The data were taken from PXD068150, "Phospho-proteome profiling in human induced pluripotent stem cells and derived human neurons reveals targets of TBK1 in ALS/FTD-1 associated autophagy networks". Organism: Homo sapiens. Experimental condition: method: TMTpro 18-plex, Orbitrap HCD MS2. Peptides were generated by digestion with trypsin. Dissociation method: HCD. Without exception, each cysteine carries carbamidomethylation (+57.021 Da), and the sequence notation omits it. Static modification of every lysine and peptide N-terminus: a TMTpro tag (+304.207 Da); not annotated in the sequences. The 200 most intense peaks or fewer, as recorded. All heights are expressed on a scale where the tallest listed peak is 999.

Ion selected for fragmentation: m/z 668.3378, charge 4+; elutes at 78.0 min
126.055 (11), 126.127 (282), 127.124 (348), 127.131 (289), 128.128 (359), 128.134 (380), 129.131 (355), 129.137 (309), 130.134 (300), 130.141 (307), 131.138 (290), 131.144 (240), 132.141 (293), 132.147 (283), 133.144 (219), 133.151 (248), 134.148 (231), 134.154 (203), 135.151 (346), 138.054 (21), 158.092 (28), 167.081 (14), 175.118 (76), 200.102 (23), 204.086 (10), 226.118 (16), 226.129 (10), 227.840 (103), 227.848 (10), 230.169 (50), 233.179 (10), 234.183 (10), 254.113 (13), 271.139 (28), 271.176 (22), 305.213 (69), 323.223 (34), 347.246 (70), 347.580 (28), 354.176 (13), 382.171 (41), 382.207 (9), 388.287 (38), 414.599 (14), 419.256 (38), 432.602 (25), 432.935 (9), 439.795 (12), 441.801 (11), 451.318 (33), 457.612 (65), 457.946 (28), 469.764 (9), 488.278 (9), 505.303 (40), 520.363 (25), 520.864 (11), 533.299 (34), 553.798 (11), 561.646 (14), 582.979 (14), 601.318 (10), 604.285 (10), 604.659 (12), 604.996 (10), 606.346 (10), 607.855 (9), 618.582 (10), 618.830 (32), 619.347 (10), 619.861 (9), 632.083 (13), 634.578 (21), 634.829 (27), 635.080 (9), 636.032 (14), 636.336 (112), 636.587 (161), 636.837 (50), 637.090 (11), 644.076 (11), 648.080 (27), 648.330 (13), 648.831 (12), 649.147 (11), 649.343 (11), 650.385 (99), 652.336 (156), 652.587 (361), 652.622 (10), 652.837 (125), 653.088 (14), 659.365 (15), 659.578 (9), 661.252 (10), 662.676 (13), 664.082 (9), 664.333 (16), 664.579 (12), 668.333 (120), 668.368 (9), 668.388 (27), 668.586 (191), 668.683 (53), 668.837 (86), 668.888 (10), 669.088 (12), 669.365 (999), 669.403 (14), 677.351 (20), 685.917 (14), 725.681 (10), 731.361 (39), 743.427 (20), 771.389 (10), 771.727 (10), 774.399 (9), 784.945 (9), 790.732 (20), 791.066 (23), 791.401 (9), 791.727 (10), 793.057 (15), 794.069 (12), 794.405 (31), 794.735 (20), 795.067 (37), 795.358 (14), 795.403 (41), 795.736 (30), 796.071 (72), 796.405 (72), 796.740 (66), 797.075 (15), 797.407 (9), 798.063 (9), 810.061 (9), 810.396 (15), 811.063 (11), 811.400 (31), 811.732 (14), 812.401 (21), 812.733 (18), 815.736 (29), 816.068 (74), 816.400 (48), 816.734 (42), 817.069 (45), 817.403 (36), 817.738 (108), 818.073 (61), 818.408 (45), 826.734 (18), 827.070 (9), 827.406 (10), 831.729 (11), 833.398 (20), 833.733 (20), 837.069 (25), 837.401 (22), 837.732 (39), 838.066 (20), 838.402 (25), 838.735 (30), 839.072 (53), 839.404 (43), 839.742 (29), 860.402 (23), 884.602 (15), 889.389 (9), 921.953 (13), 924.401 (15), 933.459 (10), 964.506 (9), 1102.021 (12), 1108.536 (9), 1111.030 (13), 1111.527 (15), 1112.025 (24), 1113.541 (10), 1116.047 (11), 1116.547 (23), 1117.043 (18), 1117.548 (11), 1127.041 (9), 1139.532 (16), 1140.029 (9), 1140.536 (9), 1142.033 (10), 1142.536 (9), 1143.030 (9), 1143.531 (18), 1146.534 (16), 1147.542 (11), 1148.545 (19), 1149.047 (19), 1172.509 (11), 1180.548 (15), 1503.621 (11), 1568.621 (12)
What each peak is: tag reporter 126.127 | tag reporter 127.124 | tag reporter 127.131 | tag reporter 128.128 | tag reporter 128.134 | tag reporter 129.131 | tag reporter 129.137 | tag reporter 130.134 | tag reporter 130.141 | tag reporter 131.138 | tag reporter 131.144 | tag reporter 132.141 | tag reporter 132.147 | tag reporter 133.144 | tag reporter 133.151 | tag reporter 134.148 | tag reporter 134.154 | tag reporter 135.151 | cleaved tag 305.213 | y(3) 3+ 347.246 | y(3) 3+ 13C 347.580 | y(5) 3+ 414.599 | b(1) 419.256 | y(1) 451.318 | y(6) 3+ 457.612 | y(6) 3+ 13C 457.946 | a(2) 505.303 | y(3) 2+ 520.363 | y(3) 2+ 13C 520.864 | b(2) 533.299 | y(9) 3+ 582.979 | a(3) 652.336 | precursor-NH3 4+ 664.082 | y(11) 3+ 664.333 | precursor 4+ 668.333 | precursor 4+ 13C 668.586 | precursor 4+ 13C2 668.837 | precursor 4+ 13C3 669.088 | y(6) 2+ 685.917 | b(4)-CH4SO 731.361 | y(7) 2+ 743.427 | b(4) 795.358 | b(5)-CH4SO 860.402 | b(5) 924.401
Candidate sequences:
1) NNM(+15.99)DENM(+15.99)DESDKRK	99%
Modifications: oxidation on M3 and oxidation on M7; Precursor mass error: +0.5 ppm; Cleavages seen: 10 of 13; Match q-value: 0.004; Organism: Homo sapiens